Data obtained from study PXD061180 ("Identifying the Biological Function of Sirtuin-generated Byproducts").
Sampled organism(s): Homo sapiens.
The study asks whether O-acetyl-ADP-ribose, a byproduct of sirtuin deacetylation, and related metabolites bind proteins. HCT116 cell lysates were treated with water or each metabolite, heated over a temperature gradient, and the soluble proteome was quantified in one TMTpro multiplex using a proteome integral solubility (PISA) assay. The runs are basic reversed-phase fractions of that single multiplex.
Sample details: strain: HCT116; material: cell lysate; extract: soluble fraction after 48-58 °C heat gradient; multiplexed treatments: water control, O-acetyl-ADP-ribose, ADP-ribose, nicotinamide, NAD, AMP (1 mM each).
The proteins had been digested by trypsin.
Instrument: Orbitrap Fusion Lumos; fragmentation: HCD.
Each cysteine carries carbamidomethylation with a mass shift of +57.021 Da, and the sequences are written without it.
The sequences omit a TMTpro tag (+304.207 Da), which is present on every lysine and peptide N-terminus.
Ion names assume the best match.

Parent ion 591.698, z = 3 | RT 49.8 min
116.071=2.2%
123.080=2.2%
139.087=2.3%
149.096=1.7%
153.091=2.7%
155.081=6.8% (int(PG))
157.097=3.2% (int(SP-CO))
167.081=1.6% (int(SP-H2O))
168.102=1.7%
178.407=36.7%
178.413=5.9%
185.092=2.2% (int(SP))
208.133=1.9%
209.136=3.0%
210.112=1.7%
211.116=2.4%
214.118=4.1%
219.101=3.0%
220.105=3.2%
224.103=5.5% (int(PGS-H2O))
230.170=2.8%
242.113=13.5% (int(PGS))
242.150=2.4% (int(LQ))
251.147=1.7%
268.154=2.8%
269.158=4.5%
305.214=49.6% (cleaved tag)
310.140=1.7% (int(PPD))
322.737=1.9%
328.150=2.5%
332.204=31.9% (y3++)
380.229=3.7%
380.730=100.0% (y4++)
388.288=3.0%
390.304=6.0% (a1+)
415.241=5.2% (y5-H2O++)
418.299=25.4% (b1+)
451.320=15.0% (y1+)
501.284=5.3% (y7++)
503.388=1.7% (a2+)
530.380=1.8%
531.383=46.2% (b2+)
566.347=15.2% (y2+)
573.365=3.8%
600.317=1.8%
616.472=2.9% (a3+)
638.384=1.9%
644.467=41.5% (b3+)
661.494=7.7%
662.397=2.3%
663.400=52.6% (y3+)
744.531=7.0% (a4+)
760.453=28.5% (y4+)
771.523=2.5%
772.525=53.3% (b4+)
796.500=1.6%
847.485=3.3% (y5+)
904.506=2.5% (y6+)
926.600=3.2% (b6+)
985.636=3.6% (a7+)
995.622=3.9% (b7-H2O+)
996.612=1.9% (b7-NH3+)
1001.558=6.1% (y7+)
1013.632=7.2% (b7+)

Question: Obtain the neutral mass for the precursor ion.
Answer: 1772.072 Da, where the mass equals 3 times (m/z − 1.00728).

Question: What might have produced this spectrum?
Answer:
1. ILLQPGSPPDK | 0.99